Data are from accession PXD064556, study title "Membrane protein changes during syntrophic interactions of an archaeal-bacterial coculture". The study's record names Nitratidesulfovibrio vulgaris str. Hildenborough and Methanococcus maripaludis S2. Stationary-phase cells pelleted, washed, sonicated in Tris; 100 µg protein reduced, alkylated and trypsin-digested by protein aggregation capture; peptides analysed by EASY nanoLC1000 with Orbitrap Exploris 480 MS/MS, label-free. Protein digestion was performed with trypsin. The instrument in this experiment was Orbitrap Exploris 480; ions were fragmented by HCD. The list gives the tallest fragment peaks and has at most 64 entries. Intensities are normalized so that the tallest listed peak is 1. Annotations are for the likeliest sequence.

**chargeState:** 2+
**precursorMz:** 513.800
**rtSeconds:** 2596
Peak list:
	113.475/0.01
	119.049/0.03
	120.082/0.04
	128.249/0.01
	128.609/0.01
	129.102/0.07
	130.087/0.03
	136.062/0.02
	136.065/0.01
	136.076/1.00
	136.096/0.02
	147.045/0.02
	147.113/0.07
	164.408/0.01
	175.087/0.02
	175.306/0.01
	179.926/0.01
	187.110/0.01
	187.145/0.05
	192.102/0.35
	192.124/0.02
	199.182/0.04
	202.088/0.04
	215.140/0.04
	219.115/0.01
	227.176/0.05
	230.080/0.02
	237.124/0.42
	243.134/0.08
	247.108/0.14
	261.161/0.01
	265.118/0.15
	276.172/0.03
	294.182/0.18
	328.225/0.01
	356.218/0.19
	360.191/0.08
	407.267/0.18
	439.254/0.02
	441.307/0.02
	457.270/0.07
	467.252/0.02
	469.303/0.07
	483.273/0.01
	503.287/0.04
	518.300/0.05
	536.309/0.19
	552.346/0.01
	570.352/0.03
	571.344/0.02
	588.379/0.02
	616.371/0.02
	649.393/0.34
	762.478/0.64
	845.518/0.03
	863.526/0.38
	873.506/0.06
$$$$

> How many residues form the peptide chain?
8 residues long.

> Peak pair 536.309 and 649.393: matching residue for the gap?
The gap equals 113.084 and corresponds to leucine or isoleucine (L/I), which has a residue mass of 113.084.

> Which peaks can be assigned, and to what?
147.113 (y1), 294.182 (y2), 407.267 (y3), 536.309 (y4), 649.393 (y5), 762.478 (y6), 863.526 (y7), 265.118 (b2), 129.102 (y1-H2O), 130.087 (y1-NH3), 276.172 (y2-H2O), 518.300 (y4-H2O), 845.518 (y7-H2O), 247.108 (b2-H2O), 360.191 (b3-H2O), 237.124 (a2), 187.145 (internal TL-CO), 199.182 (internal LL-CO), 215.140 (internal TL), 227.176 (internal LL), 243.134 (internal LE), 261.161 (internal LF), 328.225 (internal TLL), 356.218 (internal LLE), 457.270 (internal TLLE), 469.303 (internal LLEL), 503.287 (internal LELF), 120.082 (immonium F), 136.076 (immonium Y)

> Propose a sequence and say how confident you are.
YTLLELFK - 0.99

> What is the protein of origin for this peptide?
Uncharacterized protein (MMP0991, Q6LYK0, Methanococcus maripaludis), residues 150 to 157.

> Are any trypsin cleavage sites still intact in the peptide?
There are none.

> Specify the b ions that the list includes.
b2.